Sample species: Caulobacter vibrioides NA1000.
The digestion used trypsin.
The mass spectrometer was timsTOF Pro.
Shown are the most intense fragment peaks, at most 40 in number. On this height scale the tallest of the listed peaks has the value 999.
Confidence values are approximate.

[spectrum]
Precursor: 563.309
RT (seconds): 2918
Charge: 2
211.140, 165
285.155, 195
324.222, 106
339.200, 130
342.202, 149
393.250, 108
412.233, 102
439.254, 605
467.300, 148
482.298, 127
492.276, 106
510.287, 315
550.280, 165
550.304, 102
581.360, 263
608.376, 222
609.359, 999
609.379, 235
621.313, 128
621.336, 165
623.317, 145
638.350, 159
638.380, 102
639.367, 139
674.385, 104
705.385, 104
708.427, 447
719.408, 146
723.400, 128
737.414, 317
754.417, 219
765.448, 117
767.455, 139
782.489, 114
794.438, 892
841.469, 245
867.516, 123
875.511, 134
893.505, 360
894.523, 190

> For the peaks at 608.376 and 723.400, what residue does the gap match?
For a gap of 115.024, the match is aspartate (D), with residue mass 115.027.

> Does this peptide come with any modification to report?
No, there is none to report.

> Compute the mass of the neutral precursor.
1124.603 Da, obtained as 2 × (m/z − 1.00728).

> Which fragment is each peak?
841.47 is y8; 285.16 is b3; 608.38 is b6; 723.40 is b7; 794.44 is b8; 893.51 is b9; 705.39 is b7-H2O; 339.20 is int QPL; 342.20 is int LLD; 439.25 is int PLLD; 510.29 is int PLLDA; 609.36 is int PLLDAV

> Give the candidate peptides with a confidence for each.
GVQPLLDAVVD, 99%

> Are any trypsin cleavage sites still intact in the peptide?
There are none.

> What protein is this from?
Elongation factor G (fusA, B8H414), residues 267 to 277.

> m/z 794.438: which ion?
m/z: 794.438 | Ion: b8 | Description: the first 8 residues (GVQPLLDA), charge 1+